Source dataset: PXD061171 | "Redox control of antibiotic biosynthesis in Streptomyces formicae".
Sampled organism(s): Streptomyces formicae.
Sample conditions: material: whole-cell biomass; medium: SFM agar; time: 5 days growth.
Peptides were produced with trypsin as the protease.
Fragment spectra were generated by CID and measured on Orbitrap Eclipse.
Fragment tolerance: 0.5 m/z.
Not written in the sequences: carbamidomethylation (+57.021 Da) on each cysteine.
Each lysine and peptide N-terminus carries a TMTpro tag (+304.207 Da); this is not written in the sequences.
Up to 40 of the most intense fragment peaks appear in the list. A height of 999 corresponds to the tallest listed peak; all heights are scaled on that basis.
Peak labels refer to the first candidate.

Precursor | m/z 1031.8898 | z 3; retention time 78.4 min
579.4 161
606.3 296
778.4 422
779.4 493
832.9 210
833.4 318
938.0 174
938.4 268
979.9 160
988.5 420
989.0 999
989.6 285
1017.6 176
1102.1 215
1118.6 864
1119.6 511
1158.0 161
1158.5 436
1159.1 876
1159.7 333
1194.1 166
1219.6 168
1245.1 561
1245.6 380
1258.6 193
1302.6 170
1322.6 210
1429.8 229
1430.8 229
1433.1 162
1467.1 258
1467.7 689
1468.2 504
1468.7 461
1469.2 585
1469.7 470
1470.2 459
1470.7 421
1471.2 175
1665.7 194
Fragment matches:
m/z 989.0: b15++
m/z 1159.1: y18++
m/z 1118.6: y7
m/z 1245.1: y20++
m/z 1119.6: y7 iso1
m/z 779.4: y4
m/z 778.4: b4
m/z 833.4: b12++
m/z 606.3: b2
m/z 1429.8: y10
m/z 1430.8: y10 iso1
m/z 1102.1: y17++ or b17++
m/z 1322.6: b21++
m/z 1258.6: b20++
m/z 938.0: b14++ or y14-H2O++
m/z 1302.6: b9
m/z 1219.6: y8
m/z 1194.1: b19++
m/z 1158.0: b18++
m/z 579.4: y2
ID: WDGDLGRPTAYQPLTPEIAEQK
Certainty: 0.99
Calculated monoisotopic mass: 3092.6428 Da
Mass error: +1.5 ppm
Backbone bonds with an ion: 10 of 21
Protein: PIG-L family deacetylase (KY5_0154c, A0A291Q0R6)
Location: 142-163
Measured neutral mass: 3092.648 Da